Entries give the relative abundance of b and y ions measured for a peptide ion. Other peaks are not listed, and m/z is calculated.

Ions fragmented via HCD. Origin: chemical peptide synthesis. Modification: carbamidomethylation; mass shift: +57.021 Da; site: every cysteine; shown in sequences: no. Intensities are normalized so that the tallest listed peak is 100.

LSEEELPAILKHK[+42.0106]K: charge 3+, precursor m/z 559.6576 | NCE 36
147.113;9 = y1
201.123;20 = b2
317.218;17 = y2
330.166;2 = b3
404.774;3 = y6++
440.292;6 = y7++
454.277;35 = y3
488.819;69 = y8++
545.361;16 = y9++
582.372;19 = y4
609.882;3 = y10++
674.403;10 = y11++
695.456;17 = y5
738.925;6 = y12++
782.441;7 = y13++
808.540;13 = y6
879.577;13 = y7
976.630;100 = y8
1089.714;6 = y9
1218.757;3 = y10

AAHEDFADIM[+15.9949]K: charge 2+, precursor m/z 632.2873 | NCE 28
143.081;3 = b2
147.113;24 = y1
280.140;64 = b3
294.148;41 = y2
407.232;29 = y3
409.183;27 = b4
429.175;4 = b8++
522.259;8 = y4
524.210;17 = b5
561.250;100 = y9++
593.296;9 = y5
596.769;13 = y10++
671.278;13 = b6
740.365;13 = y6
742.315;11 = b7
855.392;26 = y7
857.342;54 = b8
970.427;18 = b9
984.434;35 = y8
1117.462;10 = b10

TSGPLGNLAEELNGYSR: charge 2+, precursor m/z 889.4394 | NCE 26
175.119;4 = y1
189.087;1 = b2
246.108;1 = b3
262.151;12 = y2
343.161;1 = b4
425.214;4 = y3
456.245;10 = b5
482.236;17 = y4
513.267;4 = b6
596.279;22 = y5
627.310;4 = b7
709.363;16 = y6
740.394;14 = b8
766.889;56 = y14++
795.400;100 = y15++
811.431;5 = b9
838.405;26 = y7
838.916;7 = y16++
940.473;4 = b10
967.448;40 = y8
1038.485;79 = y9
1069.516;5 = b11
1151.569;37 = y10
1182.600;5 = b12
1265.612;27 = y11
1296.643;2 = b13
1322.634;52 = y12
1435.718;6 = y13
1516.728;2 = b15
1532.770;2 = y14
1589.792;1 = y15

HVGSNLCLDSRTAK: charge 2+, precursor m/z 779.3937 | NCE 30
147.113;4 = y1
237.135;92 = b2
495.231;4 = b5
562.331;50 = y5
608.315;4 = b6
661.330;5 = y12++
670.822;6 = b12++
677.358;6 = y6
706.341;18 = b13++
710.864;35 = y13++
950.472;18 = y8
996.457;32 = b9
1063.556;4 = y9
1177.599;6 = y10
1264.631;6 = y11
1321.653;100 = y12
1420.721;16 = y13

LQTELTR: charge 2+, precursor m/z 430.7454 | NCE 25
175.119;3 = y1
242.150;30 = b2
276.167;4 = y2
343.198;2 = b3
374.203;4 = y6++
389.251;6 = y3
518.293;10 = y4
619.341;100 = y5
747.400;9 = y6

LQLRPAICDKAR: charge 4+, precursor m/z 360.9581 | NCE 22
187.629;1 = y3++
242.150;6 = b2
246.156;3 = y2
256.171;3 = b4++
310.832;2 = y8+++
325.158;4 = y5++
362.866;4 = y9+++
374.251;3 = y3
381.700;2 = y6++
400.561;100 = y10+++
417.219;1 = y7++
443.247;79 = y11+++
465.745;8 = y8++
489.278;6 = y4
543.795;2 = y9++
600.338;2 = y10++
649.309;8 = y5
679.425;2 = b6

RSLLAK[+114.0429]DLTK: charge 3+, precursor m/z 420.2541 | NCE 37
147.113;28 = y1
244.140;21 = b2
248.160;35 = y2
357.224;100 = b3
361.245;19 = y3
470.309;53 = b4
476.271;32 = y4
541.346;30 = b5
718.409;7 = y5
783.484;1 = b6
789.446;8 = y6
898.510;3 = b7

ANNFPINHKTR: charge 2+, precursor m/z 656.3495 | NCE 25
175.119;4 = y1
186.087;14 = b2
276.167;6 = y2
300.130;26 = b3
404.262;4 = y3
433.254;12 = y7++
447.199;17 = b4
506.788;13 = y8++
541.320;7 = y4
544.251;2 = b5
563.809;21 = y9++
620.831;6 = y10++
655.363;9 = y5
768.448;3 = y6
865.500;100 = y7
908.437;2 = b8
1012.569;10 = y8
1036.532;4 = b9
1126.612;3 = y9

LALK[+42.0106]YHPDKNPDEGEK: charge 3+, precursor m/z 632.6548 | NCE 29
147.113;7 = y1
185.128;36 = b2
276.155;1 = y2
298.213;3 = b3
333.177;9 = y3
337.653;3 = y6++
458.722;1 = y8++
462.219;16 = y4
468.318;3 = b4
564.762;17 = y10++
577.246;1 = y5
611.833;3 = b10++
674.299;18 = y6
714.823;18 = y12++
768.440;4 = b6
788.342;7 = y7
799.876;43 = y13++
856.418;100 = y14++
891.936;62 = y15++
916.437;6 = y8
1031.464;3 = y9
1108.615;1 = b9
1128.517;30 = y10
1265.576;4 = y11
1428.639;1 = y12

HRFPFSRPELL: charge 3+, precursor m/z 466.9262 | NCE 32
132.102;18 = y1
147.587;1 = b2++
221.121;6 = b3++
245.186;2 = y2
269.648;4 = b4++
294.167;5 = b2
343.182;3 = b5++
441.236;4 = b3
464.749;6 = b7++
479.771;1 = y8++
513.275;4 = b8++
577.796;100 = b9++
631.356;8 = y10++
634.338;22 = b10++
714.414;13 = y6
861.483;6 = y7
958.536;2 = y8

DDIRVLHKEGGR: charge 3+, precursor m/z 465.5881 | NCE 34
175.119;7 = y1
231.061;4 = b2
232.140;1 = y2
250.627;2 = b4++
273.653;28 = y5++
289.162;40 = y3
342.183;23 = y6++
398.725;3 = y7++
418.204;100 = y4
425.233;7 = b7++
448.259;4 = y8++
489.280;18 = b8++
500.246;12 = b4
526.310;4 = y9++
546.299;61 = y5
553.801;5 = b9++
582.852;6 = y10++
599.315;15 = b5
640.365;2 = y11++
683.358;9 = y6
712.399;32 = b6
849.458;14 = b7